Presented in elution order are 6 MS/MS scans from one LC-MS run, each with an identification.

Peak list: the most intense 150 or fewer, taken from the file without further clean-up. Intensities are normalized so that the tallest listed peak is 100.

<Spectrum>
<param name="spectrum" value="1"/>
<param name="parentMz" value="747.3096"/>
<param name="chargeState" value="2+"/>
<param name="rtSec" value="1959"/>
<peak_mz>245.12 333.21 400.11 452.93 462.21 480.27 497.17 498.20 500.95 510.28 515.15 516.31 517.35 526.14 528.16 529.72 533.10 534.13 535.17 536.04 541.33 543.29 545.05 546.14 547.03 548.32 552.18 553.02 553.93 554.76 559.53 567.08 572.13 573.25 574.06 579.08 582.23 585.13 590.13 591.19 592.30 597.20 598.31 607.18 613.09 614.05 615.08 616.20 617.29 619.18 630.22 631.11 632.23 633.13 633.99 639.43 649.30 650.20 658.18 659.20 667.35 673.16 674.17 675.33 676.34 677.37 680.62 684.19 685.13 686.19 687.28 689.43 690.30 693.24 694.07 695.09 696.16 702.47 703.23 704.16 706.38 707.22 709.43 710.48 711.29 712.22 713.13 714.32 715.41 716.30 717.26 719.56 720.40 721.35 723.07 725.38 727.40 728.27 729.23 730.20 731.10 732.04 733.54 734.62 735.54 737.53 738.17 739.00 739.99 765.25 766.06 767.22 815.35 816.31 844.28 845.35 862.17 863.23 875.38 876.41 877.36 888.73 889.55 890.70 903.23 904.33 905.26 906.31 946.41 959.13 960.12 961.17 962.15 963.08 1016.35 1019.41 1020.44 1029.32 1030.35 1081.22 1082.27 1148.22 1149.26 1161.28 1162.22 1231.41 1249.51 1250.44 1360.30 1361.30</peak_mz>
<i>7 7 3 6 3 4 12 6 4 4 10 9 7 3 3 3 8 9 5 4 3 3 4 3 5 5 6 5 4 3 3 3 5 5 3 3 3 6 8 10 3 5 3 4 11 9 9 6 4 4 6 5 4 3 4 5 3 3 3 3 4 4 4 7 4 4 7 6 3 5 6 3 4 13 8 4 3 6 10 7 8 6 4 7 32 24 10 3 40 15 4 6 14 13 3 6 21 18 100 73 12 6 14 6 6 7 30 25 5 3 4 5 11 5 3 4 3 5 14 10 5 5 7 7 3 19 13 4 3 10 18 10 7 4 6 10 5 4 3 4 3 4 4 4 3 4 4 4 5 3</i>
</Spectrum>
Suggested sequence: M(ox)PTEDPTDEEWK
Match confidence: 0.90
Fragment assignments: 333.21 [y2], 462.21 [y3], 591.19 [y4], 706.38 [y5], 904.33 [y7], 1019.41 [y8], 1249.51 [y10], 245.12 [b2], 590.13 [b5], 687.28 [b6], 572.13 [b5-H2O], 875.38 [a8], 738.17 [precursor-H2O++], 592.30 [y4 M+1], 905.26 [y7 M+1], 1020.44 [y8 M+1], 1250.44 [y10 M+1]

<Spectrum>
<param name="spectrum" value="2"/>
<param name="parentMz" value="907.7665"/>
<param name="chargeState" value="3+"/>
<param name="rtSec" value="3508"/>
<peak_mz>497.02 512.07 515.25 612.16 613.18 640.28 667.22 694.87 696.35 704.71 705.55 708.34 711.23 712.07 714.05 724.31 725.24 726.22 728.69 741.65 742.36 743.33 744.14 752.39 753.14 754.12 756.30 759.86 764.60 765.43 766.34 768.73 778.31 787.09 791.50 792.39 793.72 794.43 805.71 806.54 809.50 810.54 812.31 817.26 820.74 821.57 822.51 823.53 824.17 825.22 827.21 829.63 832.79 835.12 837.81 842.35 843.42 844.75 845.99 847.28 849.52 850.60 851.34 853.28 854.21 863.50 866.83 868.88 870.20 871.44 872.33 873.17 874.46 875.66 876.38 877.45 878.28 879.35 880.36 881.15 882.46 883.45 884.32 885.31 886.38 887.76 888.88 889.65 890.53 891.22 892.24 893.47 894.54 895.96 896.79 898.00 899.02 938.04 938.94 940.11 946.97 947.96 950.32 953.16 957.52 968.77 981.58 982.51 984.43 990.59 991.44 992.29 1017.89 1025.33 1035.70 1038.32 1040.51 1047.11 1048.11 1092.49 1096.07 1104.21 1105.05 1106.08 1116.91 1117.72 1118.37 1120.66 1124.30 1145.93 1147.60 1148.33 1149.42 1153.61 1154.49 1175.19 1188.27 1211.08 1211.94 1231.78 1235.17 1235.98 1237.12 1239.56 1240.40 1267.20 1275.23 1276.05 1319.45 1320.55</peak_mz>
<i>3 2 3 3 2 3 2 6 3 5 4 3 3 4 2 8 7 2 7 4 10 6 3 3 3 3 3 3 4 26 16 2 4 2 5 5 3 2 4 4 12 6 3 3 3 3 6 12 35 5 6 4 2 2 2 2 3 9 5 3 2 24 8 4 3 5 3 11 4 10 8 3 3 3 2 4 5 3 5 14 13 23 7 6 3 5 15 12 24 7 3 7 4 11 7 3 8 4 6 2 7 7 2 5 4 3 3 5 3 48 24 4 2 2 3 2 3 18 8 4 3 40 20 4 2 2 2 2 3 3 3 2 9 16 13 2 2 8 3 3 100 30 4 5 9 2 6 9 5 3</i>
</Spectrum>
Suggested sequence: ATAGDVNLSQFNDGQYESALQLHSR
Match confidence: 0.99
Fragment assignments: 512.07 [y4], 824.17 [y7], 809.50 [y14++], 990.59 [y17++], 1047.11 [y18++], 1153.61 [y20++], 1211.08 [y21++], 1104.21 [b11 or y19++], 825.22 [y7 M+1]

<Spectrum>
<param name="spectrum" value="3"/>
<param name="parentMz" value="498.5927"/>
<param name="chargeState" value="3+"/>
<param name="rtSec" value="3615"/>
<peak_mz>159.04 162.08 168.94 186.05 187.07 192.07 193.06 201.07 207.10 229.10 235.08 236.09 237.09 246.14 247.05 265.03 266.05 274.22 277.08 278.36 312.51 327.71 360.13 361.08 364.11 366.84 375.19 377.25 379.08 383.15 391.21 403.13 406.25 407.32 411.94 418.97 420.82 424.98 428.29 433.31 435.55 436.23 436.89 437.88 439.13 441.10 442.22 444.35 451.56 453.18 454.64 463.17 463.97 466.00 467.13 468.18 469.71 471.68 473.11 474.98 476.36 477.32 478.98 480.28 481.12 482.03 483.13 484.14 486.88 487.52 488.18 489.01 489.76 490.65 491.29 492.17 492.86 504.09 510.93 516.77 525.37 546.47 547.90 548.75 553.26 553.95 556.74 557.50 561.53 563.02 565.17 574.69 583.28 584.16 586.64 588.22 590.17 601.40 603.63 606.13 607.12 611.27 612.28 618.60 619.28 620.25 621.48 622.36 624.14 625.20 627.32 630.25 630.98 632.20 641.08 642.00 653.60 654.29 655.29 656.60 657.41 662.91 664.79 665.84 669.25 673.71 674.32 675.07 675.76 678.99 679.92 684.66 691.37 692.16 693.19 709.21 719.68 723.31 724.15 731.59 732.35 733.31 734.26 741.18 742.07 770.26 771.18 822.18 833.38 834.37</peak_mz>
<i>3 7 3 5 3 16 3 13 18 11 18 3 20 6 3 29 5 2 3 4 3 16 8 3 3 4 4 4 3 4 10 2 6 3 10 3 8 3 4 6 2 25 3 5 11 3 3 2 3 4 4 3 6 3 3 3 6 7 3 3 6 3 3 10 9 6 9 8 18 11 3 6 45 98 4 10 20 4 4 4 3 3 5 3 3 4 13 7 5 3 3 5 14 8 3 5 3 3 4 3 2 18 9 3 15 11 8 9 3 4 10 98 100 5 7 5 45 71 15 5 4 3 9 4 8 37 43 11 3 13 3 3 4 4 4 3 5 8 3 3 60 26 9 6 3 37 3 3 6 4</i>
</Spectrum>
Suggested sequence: FSFEETVASLHVK
Match confidence: 0.99
Fragment assignments: 246.14 [y2], 383.15 [y3], 583.28 [y5], 654.29 [y6], 327.71 [y6++], 492.17 [y9++], 630.25 [y11++], 673.71 [y12++], 235.08 [b2], 229.10 [y2-NH3], 490.65 [b9-H2O++], 207.10 [a2], 556.74 [y10++ or b10++], 655.29 [y6 M+1]

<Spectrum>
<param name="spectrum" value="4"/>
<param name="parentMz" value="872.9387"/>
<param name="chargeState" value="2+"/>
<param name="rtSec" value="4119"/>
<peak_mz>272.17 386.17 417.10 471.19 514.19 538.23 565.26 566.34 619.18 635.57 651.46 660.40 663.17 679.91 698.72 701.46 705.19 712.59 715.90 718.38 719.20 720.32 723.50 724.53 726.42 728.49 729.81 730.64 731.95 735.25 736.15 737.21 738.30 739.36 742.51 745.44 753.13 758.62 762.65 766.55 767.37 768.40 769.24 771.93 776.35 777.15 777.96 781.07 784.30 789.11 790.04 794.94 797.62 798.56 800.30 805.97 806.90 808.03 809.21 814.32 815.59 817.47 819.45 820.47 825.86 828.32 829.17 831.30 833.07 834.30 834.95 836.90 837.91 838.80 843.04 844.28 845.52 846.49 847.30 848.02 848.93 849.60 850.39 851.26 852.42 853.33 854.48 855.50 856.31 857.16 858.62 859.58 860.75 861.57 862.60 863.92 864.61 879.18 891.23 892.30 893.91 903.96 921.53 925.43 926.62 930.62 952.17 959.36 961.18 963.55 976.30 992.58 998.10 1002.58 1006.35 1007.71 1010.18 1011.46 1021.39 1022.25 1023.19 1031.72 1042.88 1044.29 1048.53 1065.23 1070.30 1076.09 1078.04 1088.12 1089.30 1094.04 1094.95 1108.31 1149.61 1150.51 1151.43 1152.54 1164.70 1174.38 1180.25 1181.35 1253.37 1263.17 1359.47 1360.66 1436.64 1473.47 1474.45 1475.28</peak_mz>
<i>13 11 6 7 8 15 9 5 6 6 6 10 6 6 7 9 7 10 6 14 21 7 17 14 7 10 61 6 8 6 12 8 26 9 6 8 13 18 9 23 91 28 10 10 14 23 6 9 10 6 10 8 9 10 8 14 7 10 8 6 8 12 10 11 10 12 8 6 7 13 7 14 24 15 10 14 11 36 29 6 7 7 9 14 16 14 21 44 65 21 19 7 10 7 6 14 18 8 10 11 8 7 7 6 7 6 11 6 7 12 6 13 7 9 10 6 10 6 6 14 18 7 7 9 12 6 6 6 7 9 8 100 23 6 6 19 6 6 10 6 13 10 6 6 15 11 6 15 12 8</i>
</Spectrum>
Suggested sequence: VLPALASAMDDFQNPR
Match confidence: 0.90
Fragment assignments: 272.17 [y2], 386.17 [y3], 514.19 [y4], 776.35 [y6], 891.23 [y7], 1022.25 [y8], 718.38 [y13++], 565.26 [b6], 723.50 [b8], 854.48 [b9], 1359.47 [b13], 863.92 [precursor-H2O++], 1360.66 [b13 M+1]

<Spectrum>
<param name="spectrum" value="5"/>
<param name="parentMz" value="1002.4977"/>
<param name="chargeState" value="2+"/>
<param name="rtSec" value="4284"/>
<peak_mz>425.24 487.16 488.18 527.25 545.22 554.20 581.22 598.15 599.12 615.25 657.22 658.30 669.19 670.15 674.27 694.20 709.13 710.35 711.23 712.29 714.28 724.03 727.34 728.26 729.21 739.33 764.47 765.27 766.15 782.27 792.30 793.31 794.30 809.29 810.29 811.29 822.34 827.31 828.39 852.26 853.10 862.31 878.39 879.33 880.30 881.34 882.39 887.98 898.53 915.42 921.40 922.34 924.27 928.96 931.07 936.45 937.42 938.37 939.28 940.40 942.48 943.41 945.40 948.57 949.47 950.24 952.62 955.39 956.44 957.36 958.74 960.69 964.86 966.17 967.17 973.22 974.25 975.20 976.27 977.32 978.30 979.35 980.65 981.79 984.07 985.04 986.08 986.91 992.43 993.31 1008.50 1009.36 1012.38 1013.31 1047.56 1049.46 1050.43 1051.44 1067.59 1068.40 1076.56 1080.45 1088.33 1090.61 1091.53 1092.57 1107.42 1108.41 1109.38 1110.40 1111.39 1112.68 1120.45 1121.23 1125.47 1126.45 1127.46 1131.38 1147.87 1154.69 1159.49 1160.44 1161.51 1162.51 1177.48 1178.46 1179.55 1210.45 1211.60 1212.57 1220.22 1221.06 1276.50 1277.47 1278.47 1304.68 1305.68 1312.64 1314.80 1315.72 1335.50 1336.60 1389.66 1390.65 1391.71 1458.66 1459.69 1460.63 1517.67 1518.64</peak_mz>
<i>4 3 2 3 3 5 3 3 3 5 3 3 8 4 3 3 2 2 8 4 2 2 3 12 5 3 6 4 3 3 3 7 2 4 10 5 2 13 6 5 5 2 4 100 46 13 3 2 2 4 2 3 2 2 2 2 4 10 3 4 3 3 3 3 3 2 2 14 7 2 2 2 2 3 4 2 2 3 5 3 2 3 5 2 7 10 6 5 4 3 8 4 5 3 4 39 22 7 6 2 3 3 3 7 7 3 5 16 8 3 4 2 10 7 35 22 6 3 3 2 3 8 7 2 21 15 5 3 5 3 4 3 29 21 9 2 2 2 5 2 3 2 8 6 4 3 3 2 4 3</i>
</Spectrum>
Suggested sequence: NGEWQIVQGLPIDEYSR
Match confidence: 0.99
Fragment assignments: 554.20 [y4], 669.19 [y5], 782.27 [y6], 879.33 [y7], 992.43 [y8], 1049.46 [y9], 1177.48 [y10], 1276.50 [y11], 1389.66 [y12], 1517.67 [y13], 487.16 [b4], 615.25 [b5], 728.26 [b6], 827.31 [b7], 955.39 [b8], 1012.38 [b9], 1125.47 [b10], 862.31 [y7-NH3], 1159.49 [y10-H2O], 1160.44 [y10-NH3], 598.15 [b5-NH3], 711.23 [b6-NH3], 809.29 [b7-H2O], 810.29 [b7-NH3], 938.37 [b8-NH3], 1108.41 [b10-NH3], 670.15 [y5 M+1], 712.29 [b6-NH3 M+1], 729.21 [b6 M+1], 811.29 [b7-NH3 M+1], 828.39 [b7 M+1], 880.30 [y7 M+1], 939.28 [b8-NH3 M+1], 956.44 [b8 M+1], 993.31 [y8 M+1], 1013.31 [b9 M+1], 1050.43 [y9 M+1], 1109.38 [b10-NH3 M+1], 1126.45 [b10 M+1], 1161.51 [y10-NH3 M+1], 1178.46 [y10 M+1], 1277.47 [y11 M+1], 1390.65 [y12 M+1], 1518.64 [y13 M+1]

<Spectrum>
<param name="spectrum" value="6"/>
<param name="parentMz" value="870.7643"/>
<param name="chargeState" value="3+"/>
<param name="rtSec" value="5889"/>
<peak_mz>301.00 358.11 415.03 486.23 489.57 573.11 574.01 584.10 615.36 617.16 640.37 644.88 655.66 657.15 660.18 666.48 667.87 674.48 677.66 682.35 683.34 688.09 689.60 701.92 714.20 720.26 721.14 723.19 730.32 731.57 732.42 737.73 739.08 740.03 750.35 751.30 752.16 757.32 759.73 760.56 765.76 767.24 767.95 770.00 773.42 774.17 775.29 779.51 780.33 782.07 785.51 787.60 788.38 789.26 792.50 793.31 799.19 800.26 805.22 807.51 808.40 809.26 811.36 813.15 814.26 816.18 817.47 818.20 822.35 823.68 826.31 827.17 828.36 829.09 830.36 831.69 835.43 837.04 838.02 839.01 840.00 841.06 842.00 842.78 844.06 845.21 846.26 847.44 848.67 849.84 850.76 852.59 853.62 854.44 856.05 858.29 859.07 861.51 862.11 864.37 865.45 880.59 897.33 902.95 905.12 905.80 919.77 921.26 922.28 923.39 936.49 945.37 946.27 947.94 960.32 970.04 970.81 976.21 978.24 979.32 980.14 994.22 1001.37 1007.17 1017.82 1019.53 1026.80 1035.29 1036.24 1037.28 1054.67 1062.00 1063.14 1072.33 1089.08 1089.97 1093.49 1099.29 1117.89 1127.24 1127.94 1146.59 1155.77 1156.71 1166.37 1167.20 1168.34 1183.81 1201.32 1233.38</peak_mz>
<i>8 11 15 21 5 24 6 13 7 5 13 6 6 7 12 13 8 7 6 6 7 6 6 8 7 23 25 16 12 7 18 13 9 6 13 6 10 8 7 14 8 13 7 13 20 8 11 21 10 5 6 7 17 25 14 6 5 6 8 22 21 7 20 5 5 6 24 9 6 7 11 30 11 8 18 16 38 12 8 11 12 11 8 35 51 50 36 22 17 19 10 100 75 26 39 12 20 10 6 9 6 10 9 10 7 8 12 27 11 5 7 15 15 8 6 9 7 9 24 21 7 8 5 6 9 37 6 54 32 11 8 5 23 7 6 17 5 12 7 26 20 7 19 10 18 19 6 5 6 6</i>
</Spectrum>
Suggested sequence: DKDAMVLSVLQMLMGGGGSFSAGGPGK
Match confidence: 0.99
Fragment assignments: 301.00 [y3], 358.11 [y4], 415.03 [y5], 486.23 [y6], 573.11 [y7], 720.26 [y8], 921.26 [y11], 978.24 [y12], 1035.29 [y13], 1166.37 [y14], 640.37 [y15++], 826.31 [y18++], 660.18 [b6], 1072.33 [b10], 788.38 [b14++], 1019.53 [b20++], 1063.14 [b21++], 789.26 [y9-H2O], 960.32 [y12-H2O], 574.01 [y7 M+1], 922.28 [y11 M+1], 1036.24 [y13 M+1]

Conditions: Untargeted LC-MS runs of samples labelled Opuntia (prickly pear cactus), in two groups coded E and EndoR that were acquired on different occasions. Digestion of the proteins employed trypsin. Dissociation method: CID. Fragment masses are of low resolution, good to about 0.5 m/z.